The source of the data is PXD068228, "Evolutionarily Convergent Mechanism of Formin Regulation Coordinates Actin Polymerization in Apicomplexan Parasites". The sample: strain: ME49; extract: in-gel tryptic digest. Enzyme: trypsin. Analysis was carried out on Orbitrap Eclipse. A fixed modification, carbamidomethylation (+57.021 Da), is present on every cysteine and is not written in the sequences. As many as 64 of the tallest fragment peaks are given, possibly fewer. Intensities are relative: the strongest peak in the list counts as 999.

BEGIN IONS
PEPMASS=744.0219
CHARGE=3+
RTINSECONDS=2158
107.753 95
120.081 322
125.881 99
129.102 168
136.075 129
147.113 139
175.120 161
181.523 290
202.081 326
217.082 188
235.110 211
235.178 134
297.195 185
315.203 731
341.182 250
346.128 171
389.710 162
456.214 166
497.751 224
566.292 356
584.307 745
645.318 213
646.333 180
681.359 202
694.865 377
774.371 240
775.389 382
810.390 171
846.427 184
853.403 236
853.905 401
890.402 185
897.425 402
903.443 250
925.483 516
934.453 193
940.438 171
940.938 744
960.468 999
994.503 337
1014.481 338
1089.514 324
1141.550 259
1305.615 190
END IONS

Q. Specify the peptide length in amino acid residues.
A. It contains 22 residues.

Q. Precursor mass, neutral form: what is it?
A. Computed: 2229.044 Da. Method: (m/z − 1.00728) × 3.

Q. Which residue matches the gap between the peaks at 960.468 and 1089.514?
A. Delta = 129.046; match: glutamate (E) (residue mass 129.043).

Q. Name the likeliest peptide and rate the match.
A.
* KPAEASPPFSEEGGAEETTPAK (confident)

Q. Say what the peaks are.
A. 120.081: imm F; 129.102: y1-H2O; 147.113: y1; 217.082: int. SE; 235.110: int. FS; 297.195: b3; 315.203: y3; 341.182: b7++; 346.128: int. SEE; 389.710: b8++; 456.214: int. PAEAS; 497.751: b10-H2O++; 566.292: b6-H2O; 584.307: b6; 646.333: y6; 681.359: b7; 775.389: y7; 846.427: y8; 903.443: y9; 925.483: b9; 960.468: y10; 994.503: b10-H2O; 1089.514: y11; 1141.550: b11